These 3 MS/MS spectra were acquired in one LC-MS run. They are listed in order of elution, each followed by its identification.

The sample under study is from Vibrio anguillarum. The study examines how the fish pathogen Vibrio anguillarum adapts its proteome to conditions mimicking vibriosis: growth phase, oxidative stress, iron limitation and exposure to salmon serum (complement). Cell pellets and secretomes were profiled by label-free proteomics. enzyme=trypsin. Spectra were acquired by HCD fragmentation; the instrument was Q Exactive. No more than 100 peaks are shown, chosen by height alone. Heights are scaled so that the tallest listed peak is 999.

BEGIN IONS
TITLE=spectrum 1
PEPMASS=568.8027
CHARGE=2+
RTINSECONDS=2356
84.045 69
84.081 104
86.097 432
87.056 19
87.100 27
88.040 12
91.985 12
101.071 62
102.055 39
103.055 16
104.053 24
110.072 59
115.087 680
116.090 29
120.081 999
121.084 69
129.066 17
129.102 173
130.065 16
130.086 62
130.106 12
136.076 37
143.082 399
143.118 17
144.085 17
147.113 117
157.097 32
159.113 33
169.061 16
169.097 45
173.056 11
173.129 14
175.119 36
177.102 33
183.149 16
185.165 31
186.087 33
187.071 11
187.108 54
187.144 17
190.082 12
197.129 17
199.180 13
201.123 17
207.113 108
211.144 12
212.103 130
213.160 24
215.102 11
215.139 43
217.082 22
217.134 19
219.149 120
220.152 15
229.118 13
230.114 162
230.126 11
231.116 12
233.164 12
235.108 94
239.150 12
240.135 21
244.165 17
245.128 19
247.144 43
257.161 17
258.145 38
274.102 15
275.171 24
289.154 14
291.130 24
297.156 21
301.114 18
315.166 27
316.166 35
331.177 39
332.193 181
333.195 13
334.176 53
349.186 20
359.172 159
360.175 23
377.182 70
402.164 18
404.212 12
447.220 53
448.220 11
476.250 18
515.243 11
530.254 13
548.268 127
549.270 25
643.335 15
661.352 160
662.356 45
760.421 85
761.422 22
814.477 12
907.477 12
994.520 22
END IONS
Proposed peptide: (carb)-VSFVITDGQK (good)
Error: +3.1 ppm
Share of listed intensity explained: 87%
Neutral mass: 1135.591 Da
Marked peaks: 147.113 = y1, 275.171 = y2, 332.193 = y3, 447.220 = y4, 548.268 = y5, 661.352 = y6, 331.177 = y6^2+, 760.421 = y7, 994.520 = y9, 143.082 = b1, 230.114 = b2, 377.182 = b3, 476.250 = b4, 129.102 = y1-H2O, 130.086 = y1-NH3, 257.161 = y2-H2O, 258.145 = y2-NH3, 315.166 = y3-NH3, 530.254 = y5-H2O, 643.335 = y6-H2O, 212.103 = b2-H2O, 359.172 = b3-H2O, 115.087 = a1, 349.186 = a3, 173.056 = internal DG, 185.165 = internal VI-CO, 186.087 = internal GQ, 187.144 = internal IT-CO, 197.129 = internal IT-H2O, 207.113 = internal SF-CO, 213.160 = internal VI, 215.139 = internal IT, 217.082 = internal TD, 219.149 = internal FV-CO, 235.108 = internal SF, 247.144 = internal FV, 274.102 = internal TDG, 301.114 = internal DGQ, 316.166 = internal SFV-H2O, 334.176 = internal SFV, 402.164 = internal TDGQ, 84.045 = Q-NH3 immonium, 84.081 = K-NH3 immonium, 86.097 = L/I immonium, 88.040 = D immonium, 101.071 = Q immonium, 120.081 = F immonium, 87.100 = L/I immonium M+1, 116.090 = a1 M+1, 121.084 = F immonium M+1, 130.106 = y1-H2O M+1, 144.085 = b1 M+1, 220.152 = internal FV-CO M+1, 231.116 = b2 M+1, 333.195 = y3 M+1, 360.175 = b3-H2O M+1, 448.220 = y4 M+1, 549.270 = y5 M+1, 662.356 = y6 M+1, 761.422 = y7 M+1

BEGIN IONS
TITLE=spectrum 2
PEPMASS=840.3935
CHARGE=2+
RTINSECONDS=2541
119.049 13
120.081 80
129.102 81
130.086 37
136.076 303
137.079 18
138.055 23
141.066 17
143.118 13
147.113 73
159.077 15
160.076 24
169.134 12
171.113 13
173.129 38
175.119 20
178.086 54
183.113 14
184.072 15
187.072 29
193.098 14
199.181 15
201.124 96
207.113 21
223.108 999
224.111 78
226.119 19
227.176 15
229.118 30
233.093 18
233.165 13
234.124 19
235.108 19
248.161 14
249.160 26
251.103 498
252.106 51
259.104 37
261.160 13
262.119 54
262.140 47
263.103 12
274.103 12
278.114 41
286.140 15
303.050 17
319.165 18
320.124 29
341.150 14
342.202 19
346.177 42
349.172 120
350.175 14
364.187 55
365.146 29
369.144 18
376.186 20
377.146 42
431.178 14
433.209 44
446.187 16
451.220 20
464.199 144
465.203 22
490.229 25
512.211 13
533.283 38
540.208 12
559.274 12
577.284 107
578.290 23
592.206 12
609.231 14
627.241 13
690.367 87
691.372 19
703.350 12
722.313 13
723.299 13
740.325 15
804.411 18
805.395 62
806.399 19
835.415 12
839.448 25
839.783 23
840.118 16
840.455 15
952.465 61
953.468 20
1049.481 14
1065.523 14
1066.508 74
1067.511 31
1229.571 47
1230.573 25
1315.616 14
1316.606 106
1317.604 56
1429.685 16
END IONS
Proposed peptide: SYISYNFN(deam)LLDSDK (firm)
Error: -0.1 ppm
Share of listed intensity explained: 84%
Neutral mass: 1678.772 Da
Marked peaks: 147.113 = y1, 262.140 = y2, 349.172 = y3, 464.199 = y4, 577.284 = y5, 690.367 = y6, 805.395 = y7, 952.465 = y8, 1066.508 = y9, 1229.571 = y10, 1316.606 = y11, 1429.685 = y12, 251.103 = b2, 364.187 = b3, 451.220 = b4, 129.102 = y1-H2O, 130.086 = y1-NH3, 446.187 = y4-H2O, 559.274 = y5-H2O, 1049.481 = y9-NH3, 233.093 = b2-H2O, 346.177 = b3-H2O, 433.209 = b4-H2O, 223.108 = a2, 173.129 = internal IS-CO, 183.113 = internal IS-H2O, 199.181 = internal LL-CO, 201.124 = internal IS, 227.176 = internal LL, 229.118 = internal N(deam)L, 234.124 = internal NF-CO, 235.108 = internal FN(deam)-CO, 262.119 = internal NF, 263.103 = internal FN(deam), 278.114 = internal YN, 342.202 = internal N(deam)LL, 365.146 = internal SYN, 376.186 = internal FN(deam)L, 377.146 = internal NFN(deam), 431.178 = internal LDSD, 490.229 = internal NFN(deam)L, 512.211 = internal SYNF, 540.208 = internal YNFN(deam), 120.081 = F immonium, 136.076 = Y immonium, 137.079 = Y immonium M+1, 224.111 = a2 M+1, 252.106 = b2 M+1, 350.175 = y3 M+1, 465.203 = y4 M+1, 578.290 = y5 M+1, 691.372 = y6 M+1, 806.399 = y7 M+1, 953.468 = y8 M+1, 1067.511 = y9 M+1, 1230.573 = y10 M+1, 1317.604 = y11 M+1

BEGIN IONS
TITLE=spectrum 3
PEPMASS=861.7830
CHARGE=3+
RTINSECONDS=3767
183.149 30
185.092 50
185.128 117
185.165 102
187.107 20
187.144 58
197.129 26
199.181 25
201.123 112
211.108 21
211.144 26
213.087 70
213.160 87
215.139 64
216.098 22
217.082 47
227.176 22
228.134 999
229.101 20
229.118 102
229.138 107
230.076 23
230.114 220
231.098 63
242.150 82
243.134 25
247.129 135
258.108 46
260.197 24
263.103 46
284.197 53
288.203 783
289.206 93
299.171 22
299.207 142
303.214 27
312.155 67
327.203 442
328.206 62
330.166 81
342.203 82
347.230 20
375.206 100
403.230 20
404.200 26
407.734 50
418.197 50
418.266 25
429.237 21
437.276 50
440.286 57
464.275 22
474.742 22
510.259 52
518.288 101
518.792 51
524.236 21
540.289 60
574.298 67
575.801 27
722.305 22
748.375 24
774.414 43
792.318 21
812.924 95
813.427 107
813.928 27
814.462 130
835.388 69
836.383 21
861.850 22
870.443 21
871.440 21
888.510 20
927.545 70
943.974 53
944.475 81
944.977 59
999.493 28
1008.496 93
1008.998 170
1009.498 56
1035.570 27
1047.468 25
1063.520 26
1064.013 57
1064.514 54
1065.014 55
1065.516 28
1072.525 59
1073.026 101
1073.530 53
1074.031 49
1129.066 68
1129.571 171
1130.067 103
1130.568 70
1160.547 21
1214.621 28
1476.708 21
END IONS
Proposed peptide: (carb)-LAVLQEFDFVVEDRPLEHDLR (good)
Error: +5.5 ppm
Share of listed intensity explained: 73%
Neutral mass: 2582.327 Da
Marked peaks: 288.203 = y2, 403.230 = y3, 540.289 = y4, 1035.570 = y8, 518.288 = y8^2+, 575.801 = y9^2+, 812.924 = y13^2+, 870.443 = y14^2+, 943.974 = y15^2+, 1008.496 = y16^2+, 1072.525 = y17^2+, 1129.066 = y18^2+, 228.134 = b2, 327.203 = b3, 440.286 = b4, 999.493 = y16-H2O^2+, 1063.520 = y17-H2O^2+, 1064.013 = y17-NH3^2+, 299.207 = a3, 183.149 = internal PL-CO, 185.165 = internal VL-CO, 201.123 = internal VE-CO, 211.108 = internal VE-H2O, 211.144 = internal PL, 213.160 = internal VL, 215.139 = internal LE-CO, 229.118 = internal VE, 230.114 = internal QE-CO, 242.150 = internal LQ, 243.134 = internal LE, 258.108 = internal QE, 263.103 = internal FD, 284.197 = internal AVL, 229.138 = b2 M+1, 289.206 = y2 M+1, 328.206 = b3 M+1, 518.792 = y8^2+ M+1, 813.427 = y13^2+ M+1, 813.928 = y13^2+ M+2, 944.475 = y15^2+ M+1, 944.977 = y15^2+ M+2, 1008.998 = y16^2+ M+1, 1009.498 = y16^2+ M+2, 1064.514 = y17-NH3^2+ M+1, 1065.014 = y17-NH3^2+ M+2, 1065.516 = y17-NH3^2+ M+3, 1073.026 = y17^2+ M+1, 1073.530 = y17^2+ M+2, 1074.031 = y17^2+ M+3, 1129.571 = y18^2+ M+1, 1130.067 = y18^2+ M+2, 1130.568 = y18^2+ M+3